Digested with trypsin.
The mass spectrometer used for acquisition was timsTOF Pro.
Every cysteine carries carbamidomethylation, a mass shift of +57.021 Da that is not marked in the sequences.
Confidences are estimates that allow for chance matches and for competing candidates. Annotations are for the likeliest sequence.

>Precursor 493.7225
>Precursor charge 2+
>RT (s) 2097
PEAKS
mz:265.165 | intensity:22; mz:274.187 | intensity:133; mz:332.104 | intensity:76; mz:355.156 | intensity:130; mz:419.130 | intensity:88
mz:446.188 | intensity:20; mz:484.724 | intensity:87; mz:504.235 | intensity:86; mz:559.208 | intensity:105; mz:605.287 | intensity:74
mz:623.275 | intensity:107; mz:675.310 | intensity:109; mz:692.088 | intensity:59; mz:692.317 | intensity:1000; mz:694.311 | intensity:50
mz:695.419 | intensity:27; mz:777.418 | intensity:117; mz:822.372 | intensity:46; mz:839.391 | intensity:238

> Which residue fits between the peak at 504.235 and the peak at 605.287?
Taking the difference yields 101.052, in agreement with threonine (T), residue mass 101.048.

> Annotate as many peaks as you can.
y2 +VR (274.187), y4 +DD (504.235), y5 +T (605.287), y6 +S (692.317), y7 +F (839.391), y7-NH3 (822.372), precursor-H2O²⁺ (484.724)

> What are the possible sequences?
FFSTDDVR
Confidence: 90%